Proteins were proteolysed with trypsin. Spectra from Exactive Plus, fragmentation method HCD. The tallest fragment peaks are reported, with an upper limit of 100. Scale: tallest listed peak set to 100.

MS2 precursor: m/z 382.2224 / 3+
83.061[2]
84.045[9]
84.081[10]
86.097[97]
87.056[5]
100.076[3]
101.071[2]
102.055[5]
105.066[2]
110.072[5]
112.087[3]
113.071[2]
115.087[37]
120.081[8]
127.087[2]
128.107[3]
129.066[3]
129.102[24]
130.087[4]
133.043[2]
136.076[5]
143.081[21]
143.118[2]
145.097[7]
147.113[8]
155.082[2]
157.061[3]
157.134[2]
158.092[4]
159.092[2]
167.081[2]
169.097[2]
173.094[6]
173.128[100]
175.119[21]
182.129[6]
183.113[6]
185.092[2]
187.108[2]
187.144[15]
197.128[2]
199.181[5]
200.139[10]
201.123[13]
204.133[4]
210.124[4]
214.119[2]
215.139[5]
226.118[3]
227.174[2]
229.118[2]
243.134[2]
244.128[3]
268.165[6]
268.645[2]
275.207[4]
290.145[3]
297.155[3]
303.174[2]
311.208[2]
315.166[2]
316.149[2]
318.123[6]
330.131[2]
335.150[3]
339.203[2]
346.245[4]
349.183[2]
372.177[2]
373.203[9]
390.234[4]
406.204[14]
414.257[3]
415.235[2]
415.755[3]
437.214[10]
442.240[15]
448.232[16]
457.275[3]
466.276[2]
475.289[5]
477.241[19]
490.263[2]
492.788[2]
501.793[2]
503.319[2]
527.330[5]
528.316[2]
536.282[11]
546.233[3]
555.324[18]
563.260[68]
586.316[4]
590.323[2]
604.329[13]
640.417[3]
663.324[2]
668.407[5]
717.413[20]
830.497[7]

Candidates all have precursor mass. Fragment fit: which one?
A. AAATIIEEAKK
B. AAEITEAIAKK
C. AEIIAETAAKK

(A)
Compare the matched b and y ions: 13 for A, 5 for B and 3 for C.

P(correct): 99%
Assigned peaks:
* 147.113 = y1
* 275.207 = y2
* 346.245 = y3
* 475.289 = y4
* 604.329 = y5
* 717.413 = y6
* 830.497 = y7
* 415.755 = y7^2
* 466.276 = y8^2
* 501.793 = y9^2
* 143.081 = b2
* 214.119 = b3
* 315.166 = b4
* 129.102 = y1-H2O
* 130.087 = y1-NH3
* 457.275 = y4-H2O
* 586.316 = y5-H2O
* 492.788 = y9-H2O^2
* 297.155 = b4-H2O
* 115.087 = a2
* 226.118 = int. AAT-H2O
* 244.128 = int. AAT
* 330.131 = int. EEA
* 372.177 = int. IEE
* 84.045 = immonium E-H2O
* 84.081 = immonium K-NH3
* 86.097 = immonium L/I
* 102.055 = immonium E